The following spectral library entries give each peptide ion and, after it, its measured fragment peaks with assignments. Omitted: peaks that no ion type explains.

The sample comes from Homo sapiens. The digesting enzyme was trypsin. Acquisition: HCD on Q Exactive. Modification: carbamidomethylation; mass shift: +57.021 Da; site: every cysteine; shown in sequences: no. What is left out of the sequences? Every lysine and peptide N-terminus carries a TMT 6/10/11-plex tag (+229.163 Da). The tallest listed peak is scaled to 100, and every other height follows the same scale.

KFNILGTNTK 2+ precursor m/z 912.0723
{230.170, 100.00} = intact tag
{587.430, 46.46} = b1
{749.436, 32.04} = y5
{848.540, 30.95} = b3
{376.276, 23.42} = y1
{961.626, 23.23} = b4
{903.565, 21.74} = precursor-17(2+)
{862.522, 20.50} = y6
{1074.704, 18.38} = b5
{1236.725, 17.65} = y9
{933.632, 16.47} = a4
{559.433, 16.06} = a1
{477.322, 13.28} = y2
{1346.816, 10.35} = b8
{903.065, 10.29} = precursor-18(2+)
{734.493, 9.87} = b2
{1089.647, 9.64} = y8
{591.366, 9.27} = y3
{692.418, 8.97} = y4
{1131.726, 8.60} = b6
{975.604, 7.71} = y7
{1232.766, 6.00} = b7
{1447.841, 5.47} = b9
Confidence: confident

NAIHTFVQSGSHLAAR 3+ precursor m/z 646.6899
{110.072, 100.00} = imm H
{528.335, 84.38} = b3
{374.719, 52.15} = b5-18(2+)
{415.251, 49.95} = b2
{383.725, 43.75} = b5(2+)
{333.201, 40.21} = b4(2+)
{926.481, 38.35} = y9
{798.423, 37.87} = y8
{230.170, 31.15} = intact tag
{1025.550, 24.87} = y10
{711.390, 18.12} = y7
{175.119, 17.13} = y1
{448.252, 16.39} = b6-18(2+)
{909.458, 14.76} = y9-17
{665.396, 13.99} = b4
{1172.621, 13.06} = y11
{120.081, 10.83} = imm F
{500.340, 10.69} = a3
{344.214, 10.50} = b1
{221.129, 10.06} = int TF-28
{430.278, 9.33} = y4
{457.259, 9.33} = b6(2+)
{387.255, 9.26} = a2
{908.470, 7.29} = y9-18
{317.193, 6.80} = y3
{567.339, 6.13} = y5
{1273.664, 6.10} = y12
{249.124, 6.02} = int TF
{766.449, 5.28} = b5
{221.104, 5.13} = int HT-18
{239.114, 5.01} = int HT
{654.373, 4.52} = y6
{158.093, 4.49} = y1-17
{780.409, 4.19} = y8-18
{781.402, 4.15} = y8-17
{506.793, 3.67} = b7(2+)
Confidence: confident

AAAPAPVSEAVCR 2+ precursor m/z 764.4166
{230.171, 100.00} = intact tag
{1085.541, 86.77} = y10
{443.283, 77.67} = b3
{372.246, 73.54} = b2
{301.208, 50.75} = b1
{611.373, 38.61} = b5
{1227.620, 35.23} = y12
{1156.584, 30.14} = y11
{505.256, 27.59} = y4
{273.212, 27.32} = a1
{917.457, 20.30} = y8
{344.251, 20.01} = a2
{175.120, 19.74} = y1
{415.287, 19.40} = a3
{318.124, 16.21} = y2-17
{755.902, 13.71} = precursor-17(2+)
{807.492, 10.08} = b7
{266.151, 5.10} = int PAP
{112.088, 5.04} = imm R-17
{1023.570, 4.77} = b9
{721.336, 4.42} = y6
{484.240, 3.87} = int PVSEA
{988.491, 3.58} = y9
Confidence: confident

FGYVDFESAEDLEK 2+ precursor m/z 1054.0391
{230.171, 100.00} = intact tag
{376.277, 56.30} = y1
{811.420, 43.68} = b5
{618.405, 34.96} = y3
{597.326, 27.91} = b3
{505.321, 17.71} = y2
{1489.671, 15.04} = b11
{434.261, 14.77} = b2
{377.241, 14.40} = b1
{1020.547, 13.94} = y7
{136.076, 13.91} = imm Y
{569.330, 13.70} = a3
{933.515, 12.96} = y6
{1087.543, 12.67} = b7
{1296.657, 12.29} = y9
{120.081, 11.63} = imm F
{696.396, 10.54} = b4
{349.245, 10.25} = a1
{1411.686, 9.54} = y10
{733.429, 9.09} = y4
{862.476, 8.17} = y5
{958.500, 6.60} = b6
{1149.590, 6.47} = y8
{668.399, 5.63} = a4
Confidence: confident